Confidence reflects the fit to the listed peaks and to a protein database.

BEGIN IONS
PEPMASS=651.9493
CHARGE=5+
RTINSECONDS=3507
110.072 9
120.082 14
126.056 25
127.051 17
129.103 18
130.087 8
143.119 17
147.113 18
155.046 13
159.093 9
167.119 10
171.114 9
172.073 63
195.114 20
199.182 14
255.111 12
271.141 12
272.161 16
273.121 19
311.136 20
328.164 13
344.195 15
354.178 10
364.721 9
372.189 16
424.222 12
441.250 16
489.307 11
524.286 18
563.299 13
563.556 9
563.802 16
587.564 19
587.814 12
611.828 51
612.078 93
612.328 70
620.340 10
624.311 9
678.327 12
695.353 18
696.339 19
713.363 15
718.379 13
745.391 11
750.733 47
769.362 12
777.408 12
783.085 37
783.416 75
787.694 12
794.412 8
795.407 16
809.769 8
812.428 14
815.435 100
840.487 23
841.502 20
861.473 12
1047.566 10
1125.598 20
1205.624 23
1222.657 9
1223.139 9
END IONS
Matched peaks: 147.11 y1; 489.31 y5; 861.47 y8; 524.29 y9 2+; 1205.62 y11; 718.38 y19 3+; 1125.60 y20 2+; 750.73 y20 3+; 783.09 y21 3+; 1222.66 y22 2+; 815.44 y22 3+; 172.07 b2; 271.14 b3; 328.16 b4; 441.25 b5; 713.36 b9; 812.43 b10; 129.10 y1-H2O; 130.09 y1-NH3; 364.72 y7-H2O 2+; 155.05 b2-NH3; 311.14 b4-NH3; 424.22 b5-NH3; 624.31 b8-H2O; 695.35 b9-H2O; 696.34 b9-NH3; 794.41 b10-H2O; 795.41 b10-NH3; 143.12 GI-CO internal; 167.12 PP-CO internal; 171.11 GI internal; 195.11 PP internal; 272.16 IGT internal; 273.12 GGSA internal; 110.07 imm. H; 159.09 imm. W; 783.42 y21 3+ iso1
Possible identities:
- GNVGIGGSAVPPPPIKHNMNIGTWDEKGSVVK (very likely)
PTMs: none | Elemental formula: C144H231N41O43S | Theoretical neutral mass: 3254.6870 Da | Error: +7.1 ppm | Protein match: YTH domain-containing family protein 3 (YTHDF3, Q7Z739) | Position in protein: 256-287 | Organism: Homo sapiens | Precursor neutral mass: 3254.710 Da

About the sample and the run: Derived from Homo sapiens. Experimental condition: extract: whole proteome; method: triplex SILAC (light/medium/heavy), basic reversed-phase fractionation, Q Exactive; silac mix: light DMSO, medium lenalidomide 1 uM, heavy lenalidomide 10 uM; fraction: 15. Protease used: trypsin. The experiment used HCD for fragmentation.